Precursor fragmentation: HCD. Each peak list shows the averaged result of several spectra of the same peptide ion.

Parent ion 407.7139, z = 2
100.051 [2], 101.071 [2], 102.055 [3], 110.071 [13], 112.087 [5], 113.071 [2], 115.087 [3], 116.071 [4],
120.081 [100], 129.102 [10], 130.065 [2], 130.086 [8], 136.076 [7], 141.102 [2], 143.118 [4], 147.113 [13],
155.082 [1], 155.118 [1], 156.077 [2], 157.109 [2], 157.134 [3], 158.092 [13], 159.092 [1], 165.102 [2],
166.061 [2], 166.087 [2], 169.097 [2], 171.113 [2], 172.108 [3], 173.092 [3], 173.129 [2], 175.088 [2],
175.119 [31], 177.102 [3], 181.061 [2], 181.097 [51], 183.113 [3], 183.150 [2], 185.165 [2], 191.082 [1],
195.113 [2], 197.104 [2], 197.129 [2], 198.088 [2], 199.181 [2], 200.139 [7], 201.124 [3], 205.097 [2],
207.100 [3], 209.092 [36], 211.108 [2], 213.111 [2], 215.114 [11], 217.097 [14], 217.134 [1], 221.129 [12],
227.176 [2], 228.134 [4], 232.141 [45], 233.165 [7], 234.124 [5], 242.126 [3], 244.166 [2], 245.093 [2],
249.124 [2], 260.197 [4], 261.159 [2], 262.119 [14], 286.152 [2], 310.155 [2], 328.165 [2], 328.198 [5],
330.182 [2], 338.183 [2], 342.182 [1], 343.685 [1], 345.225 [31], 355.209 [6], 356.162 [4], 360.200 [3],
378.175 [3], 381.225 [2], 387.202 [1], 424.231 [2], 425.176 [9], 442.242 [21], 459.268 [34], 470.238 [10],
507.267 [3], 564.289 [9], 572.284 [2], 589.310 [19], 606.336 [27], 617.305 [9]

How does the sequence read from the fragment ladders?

The precursor appears at m/z 407.7139 with charge 2+; its neutral mass is 813.413 Da.

y series, read from the C-terminus, beginning at water plus a proton (19.018):
y1 175.119: +156.101 = R
y2 232.141: +57.022 = G
y3 345.225: +113.084 = L/I
y4 459.268: +114.043 = N
y5 606.336: +147.068 = F
From the final y ion to the full peptide (MH+): 208.08 = a mass that would fit A + H

b series from the N-terminal end, starting value H+ (1.007):
b2 209.092: +208.085 = a mass that would fit A + H
b3 356.162: +147.070 = F

From these steps alone: [gap 208.085]FNLGR. Mass does not tell L from I, so L stands for either.

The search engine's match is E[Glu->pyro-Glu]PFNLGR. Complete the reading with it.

- E[Glu->pyro-Glu]P: calculated 208.085, observed 208.085
Peptide mass: 813.413 Da (calculated).

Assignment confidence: 0.99
Peak assignments: 175.119 (y1); 232.141 (y2); 345.225 (y3); 459.268 (y4); 606.336 (y5); 209.092 (b2); 356.162 (b3); 157.109 (y1-18); 158.092 (y1-17); 215.114 (y2-17); 328.198 (y3-17); 442.242 (y4-17); 589.310 (y5-17); 343.685 (y6-17^2); 191.082 (b2-18); 181.097 (a2); 328.165 (a3); 143.118 (LG-28 internal); 171.113 (LG internal); 200.139 (NL-28 internal); 228.134 (NL internal); 234.124 (FN-28 internal); 262.119 (FN internal); 112.087 (immonium R-17); 120.081 (immonium F)